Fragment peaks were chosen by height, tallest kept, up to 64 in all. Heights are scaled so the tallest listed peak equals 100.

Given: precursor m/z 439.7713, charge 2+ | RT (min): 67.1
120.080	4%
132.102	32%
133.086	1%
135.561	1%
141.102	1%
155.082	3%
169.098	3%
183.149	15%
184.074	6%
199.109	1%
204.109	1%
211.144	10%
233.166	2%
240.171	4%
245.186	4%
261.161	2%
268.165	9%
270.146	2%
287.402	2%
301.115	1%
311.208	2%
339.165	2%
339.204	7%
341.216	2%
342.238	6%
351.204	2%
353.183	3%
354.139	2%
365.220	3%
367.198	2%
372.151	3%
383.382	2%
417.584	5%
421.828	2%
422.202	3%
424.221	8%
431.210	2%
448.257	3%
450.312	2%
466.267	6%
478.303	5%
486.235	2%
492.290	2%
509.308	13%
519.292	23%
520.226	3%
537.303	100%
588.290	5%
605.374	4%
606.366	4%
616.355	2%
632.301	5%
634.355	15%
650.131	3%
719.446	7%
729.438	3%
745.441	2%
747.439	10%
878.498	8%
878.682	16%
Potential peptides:
  APTPGIPIL (0.98)
Chemical formula: C42H71N9O11
Error: +0.8 ppm
Protein: Protein capicua homolog (CIC, Q96RK0)
Taxon: Homo sapiens
Measured neutral mass: 877.528 Da
Residues the ladder does not order: A1-P2
Fragment annotation: 132.102 -> y1; 141.102 -> a2; 155.082 -> int. PG; 169.098 -> b2; 183.149 -> int. IP-CO; 199.109 -> int. PT; 211.144 -> int. IP; 245.186 -> y2; 268.165 -> int. PGI; 270.146 -> b3; 339.204 -> a4; 342.238 -> y3; 353.183 -> int. PTPG; 365.220 -> int. PGIP; 367.198 -> b4; 424.221 -> b5; 466.267 -> int. PTPGI; 478.303 -> int. PGIPI; 509.308 -> a6; 519.292 -> b6-H2O; 537.303 -> b6; 606.366 -> a7; 616.355 -> b7-H2O; 634.355 -> b7; 719.446 -> a8; 729.438 -> b8-H2O; 747.439 -> b8

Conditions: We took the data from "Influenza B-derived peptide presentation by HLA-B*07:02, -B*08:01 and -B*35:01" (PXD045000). This one is from Homo sapiens. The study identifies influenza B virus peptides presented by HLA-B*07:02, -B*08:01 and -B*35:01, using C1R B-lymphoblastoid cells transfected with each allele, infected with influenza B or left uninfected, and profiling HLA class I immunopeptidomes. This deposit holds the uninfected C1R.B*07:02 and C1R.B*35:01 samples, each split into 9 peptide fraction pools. Sample conditions: strain: C1R.B*07:02; material: B-lymphoblastoid cells; genotype: transfected with HLA-B*07:02; treatment: uninfected; extract: HLA class I peptides immunopurified with W6/32 antibody; fraction: pool 5. Data were acquired on peptides that had not been treated with a protease. Instrument of acquisition: Q Exactive.